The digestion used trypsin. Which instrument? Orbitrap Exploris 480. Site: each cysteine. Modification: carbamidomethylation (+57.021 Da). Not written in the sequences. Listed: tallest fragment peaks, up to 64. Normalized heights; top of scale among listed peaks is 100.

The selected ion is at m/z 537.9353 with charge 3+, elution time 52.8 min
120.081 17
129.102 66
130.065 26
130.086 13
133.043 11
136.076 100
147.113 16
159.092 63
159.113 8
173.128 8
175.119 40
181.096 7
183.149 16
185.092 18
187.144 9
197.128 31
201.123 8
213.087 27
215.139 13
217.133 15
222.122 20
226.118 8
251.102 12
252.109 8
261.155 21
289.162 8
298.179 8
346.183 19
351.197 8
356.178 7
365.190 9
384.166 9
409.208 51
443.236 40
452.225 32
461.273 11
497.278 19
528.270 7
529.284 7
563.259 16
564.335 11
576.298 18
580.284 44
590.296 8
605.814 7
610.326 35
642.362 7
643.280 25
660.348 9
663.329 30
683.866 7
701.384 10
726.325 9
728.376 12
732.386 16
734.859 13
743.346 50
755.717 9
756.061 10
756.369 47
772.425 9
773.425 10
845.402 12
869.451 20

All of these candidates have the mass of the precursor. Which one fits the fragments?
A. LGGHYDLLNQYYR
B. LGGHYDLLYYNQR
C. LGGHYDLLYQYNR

Candidate C. b and y ions matched: 6 for A, 7 for B and 9 for C.

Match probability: 0.99
Labelled peaks: 175.12 -> y1, 289.16 -> y2, 452.23 -> y3, 580.28 -> y4, 743.35 -> y5, 365.19 -> b4, 643.28 -> b6, 756.37 -> b7, 869.45 -> b8, 563.26 -> y4-NH3, 726.33 -> y5-NH3, 728.38 -> a7, 252.11 -> GGH internal, 136.08 -> imm Y